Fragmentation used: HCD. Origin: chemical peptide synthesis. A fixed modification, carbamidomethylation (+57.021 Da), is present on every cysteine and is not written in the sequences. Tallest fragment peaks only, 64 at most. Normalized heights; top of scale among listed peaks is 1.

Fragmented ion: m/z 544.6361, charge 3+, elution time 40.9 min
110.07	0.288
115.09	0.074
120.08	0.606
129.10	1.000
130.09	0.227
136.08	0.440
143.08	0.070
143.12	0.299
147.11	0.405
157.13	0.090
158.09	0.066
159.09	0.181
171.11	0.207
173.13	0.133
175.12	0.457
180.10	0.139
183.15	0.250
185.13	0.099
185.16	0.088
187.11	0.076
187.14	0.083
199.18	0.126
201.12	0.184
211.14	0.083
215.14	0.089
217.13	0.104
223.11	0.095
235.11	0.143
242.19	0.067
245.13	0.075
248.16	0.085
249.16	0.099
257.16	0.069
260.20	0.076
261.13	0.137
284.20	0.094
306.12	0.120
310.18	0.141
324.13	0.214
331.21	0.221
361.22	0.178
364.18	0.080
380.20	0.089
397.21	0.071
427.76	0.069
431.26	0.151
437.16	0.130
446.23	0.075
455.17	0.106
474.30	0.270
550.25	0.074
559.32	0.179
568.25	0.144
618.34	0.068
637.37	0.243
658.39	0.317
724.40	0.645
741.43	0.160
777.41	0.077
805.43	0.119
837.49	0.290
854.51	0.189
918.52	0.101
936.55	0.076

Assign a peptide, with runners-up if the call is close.
EGHMLKVLSYISVR
Certainty: 0.99

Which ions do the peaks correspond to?
ion	m/z
y1	175.12
y3	361.22
y4	474.30
y5	637.37
y6	724.40
y7	837.49
y8	936.55
b3	324.13
b4	455.17
b5	568.25
y1-NH3	158.09
y2-NH3	257.16
y5-H2O++	310.18
b3-H2O	306.12
b4-H2O	437.16
b5-H2O	550.25
b7-H2O	777.41
internal-LSY	364.18
H immonium	110.07
Y immonium	136.08

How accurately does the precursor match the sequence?
The deviation from the calculated m/z of 544.6361 is 0.0 ppm.

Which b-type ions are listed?
b3, b4 and b5.

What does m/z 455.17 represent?
m/z 455.17, ion b4, the first 4 residues (EGHM), charge 1+.